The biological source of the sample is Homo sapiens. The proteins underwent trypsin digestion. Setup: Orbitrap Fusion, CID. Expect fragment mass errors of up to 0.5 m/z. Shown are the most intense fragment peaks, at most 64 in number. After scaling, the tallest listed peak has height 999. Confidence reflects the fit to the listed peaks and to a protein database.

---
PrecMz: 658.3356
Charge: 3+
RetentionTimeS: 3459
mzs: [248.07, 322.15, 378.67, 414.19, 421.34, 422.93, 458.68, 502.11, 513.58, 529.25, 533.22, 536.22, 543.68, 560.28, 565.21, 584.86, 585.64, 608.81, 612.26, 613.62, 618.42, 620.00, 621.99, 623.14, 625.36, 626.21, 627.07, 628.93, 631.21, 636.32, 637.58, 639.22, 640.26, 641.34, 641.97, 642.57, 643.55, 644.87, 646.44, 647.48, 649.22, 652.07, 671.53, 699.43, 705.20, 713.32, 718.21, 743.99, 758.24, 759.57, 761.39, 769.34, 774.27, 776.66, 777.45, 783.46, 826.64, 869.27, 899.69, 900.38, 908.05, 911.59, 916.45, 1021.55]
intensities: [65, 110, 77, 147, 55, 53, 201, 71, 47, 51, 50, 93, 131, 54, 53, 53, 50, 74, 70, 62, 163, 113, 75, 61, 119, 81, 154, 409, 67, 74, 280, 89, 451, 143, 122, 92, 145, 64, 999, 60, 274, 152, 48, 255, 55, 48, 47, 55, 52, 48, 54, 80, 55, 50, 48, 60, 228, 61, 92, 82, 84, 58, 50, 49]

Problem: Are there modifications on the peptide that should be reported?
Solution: Yes; a TMT 6/10/11-plex tag on the N-terminus and acetylation on K11.

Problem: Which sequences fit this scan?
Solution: [TMT6plex]-GGQNSTAASTK[Acetyl]YDVFR [very high]

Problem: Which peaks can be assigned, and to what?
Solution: y2 (322.15), y3 (421.34), y4 (536.22), y5 (699.43), y8(2+) (529.25), b6 (774.27), b8 (916.45), b8(2+) (458.68), b14(2+) (826.64), b15(2+) (900.38), y11-H2O(2+) (641.97), b11-H2O(2+) (628.93)

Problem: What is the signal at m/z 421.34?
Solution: The peak at m/z 421.34 is y3: the last 3 residues (VFR), charge 1+.

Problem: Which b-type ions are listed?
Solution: b6, b8, b14 and b15.

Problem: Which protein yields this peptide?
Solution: Synergin gamma (SYNRG, Q9UMZ2), residues 734 to 749.